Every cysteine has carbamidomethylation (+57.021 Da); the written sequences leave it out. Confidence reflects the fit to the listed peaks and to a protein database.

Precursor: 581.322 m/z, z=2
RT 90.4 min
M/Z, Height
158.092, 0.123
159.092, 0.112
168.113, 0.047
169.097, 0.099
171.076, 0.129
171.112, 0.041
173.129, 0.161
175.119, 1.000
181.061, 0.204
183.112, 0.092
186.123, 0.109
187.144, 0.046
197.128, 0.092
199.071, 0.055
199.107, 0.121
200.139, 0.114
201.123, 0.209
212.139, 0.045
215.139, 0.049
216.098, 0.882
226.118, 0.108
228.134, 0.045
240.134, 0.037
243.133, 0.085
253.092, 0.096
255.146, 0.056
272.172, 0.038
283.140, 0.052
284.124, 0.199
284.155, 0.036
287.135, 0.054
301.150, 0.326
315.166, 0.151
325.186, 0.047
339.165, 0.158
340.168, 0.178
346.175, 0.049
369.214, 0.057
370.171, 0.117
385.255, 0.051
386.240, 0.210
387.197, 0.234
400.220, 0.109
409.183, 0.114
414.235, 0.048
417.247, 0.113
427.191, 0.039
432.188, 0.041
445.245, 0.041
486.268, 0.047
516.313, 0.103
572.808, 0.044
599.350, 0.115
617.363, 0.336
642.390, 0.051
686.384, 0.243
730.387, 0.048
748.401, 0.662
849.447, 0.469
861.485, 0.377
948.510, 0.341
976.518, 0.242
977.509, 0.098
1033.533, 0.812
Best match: KGDIMTVLER (high)
Modifications: none
Calculated mass: 1160.6223 Da
Intensity explained: 55%
Backbone bonds with an ion: 8 of 9
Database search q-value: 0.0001
Observed mass: 1160.629 Da
Order not fixed by the main ion series: L8-E9
Fragment ions: 158.092 y1-NH3, 168.113 b2-H2O, 169.097 b2-NH3, 173.129 internal-TV-CO, 175.119 y1, 183.112 internal-TV-H2O, 186.123 b2, 201.123 internal-TV, 215.139 internal-LE-CO, 243.133 internal-LE, 283.140 b3-H2O, 284.124 b3-NH3, 287.135 y2-NH3, 301.150 b3, 386.240 a4, 400.220 y3-NH3, 414.235 b4, 417.247 y3, 445.245 internal-IMTV, 516.313 y4, 572.808 prec-NH3++, 599.350 y5-H2O, 617.363 y5, 730.387 y6-H2O, 748.401 y6, 861.485 y7, 976.518 y8, 1033.533 y9

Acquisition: Species sampled: Mus musculus. The protease here was trypsin. The measurements used Q Exactive as the mass spectrometer and HCD for fragmentation.